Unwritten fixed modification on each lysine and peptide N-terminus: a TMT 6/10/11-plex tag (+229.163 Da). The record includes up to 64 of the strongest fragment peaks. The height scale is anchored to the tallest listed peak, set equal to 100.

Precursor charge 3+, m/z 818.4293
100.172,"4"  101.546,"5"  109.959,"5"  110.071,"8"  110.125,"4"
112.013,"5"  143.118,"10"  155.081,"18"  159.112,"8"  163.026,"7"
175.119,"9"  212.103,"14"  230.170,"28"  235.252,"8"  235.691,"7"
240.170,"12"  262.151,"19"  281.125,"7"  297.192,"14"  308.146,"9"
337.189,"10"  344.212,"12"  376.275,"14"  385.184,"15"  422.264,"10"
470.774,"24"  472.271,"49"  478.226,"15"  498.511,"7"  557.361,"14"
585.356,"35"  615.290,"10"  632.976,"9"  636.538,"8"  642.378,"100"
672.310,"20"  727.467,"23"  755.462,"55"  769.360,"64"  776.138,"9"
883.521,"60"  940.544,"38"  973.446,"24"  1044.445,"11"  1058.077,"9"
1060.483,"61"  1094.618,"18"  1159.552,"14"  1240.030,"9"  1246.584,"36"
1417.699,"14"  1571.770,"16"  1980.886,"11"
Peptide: GGQIGLQGPGLSVSGFPGHSESR
Conf.: confident
Chemical formula: C103[13C]4H170N31[15N]O34; Theoretical neutral mass: 2452.2662 Da; Matched intensity: 75%; Bonds covered: 18 of 22; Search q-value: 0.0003; Species: Canis lupus; Measured neutral mass: 2452.266 Da
Fragment ions:
175.119  y1+
262.151  y2+
478.226  y4+
615.290  y5+
308.146  y5++
672.310  y6+
769.360  y7+
385.184  y7++
973.446  y9+
1060.483  y10+
1159.552  y11+
1246.584  y12+
344.212  b2+
472.271  b3+
585.356  b4+
642.378  b5+
755.462  b6+
883.521  b7+
940.544  b8+
1094.618  b10+
557.361  a4+
727.467  a6+
155.081  internal GP
212.103  internal GPG
110.071  H immonium
230.170  intact tag

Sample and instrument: The sample was sourced from Canis lupus familiaris. Experimental condition: strain: MDCK-II. Proteolytic enzyme: trypsin. Mass spectrometer: Orbitrap Fusion Lumos.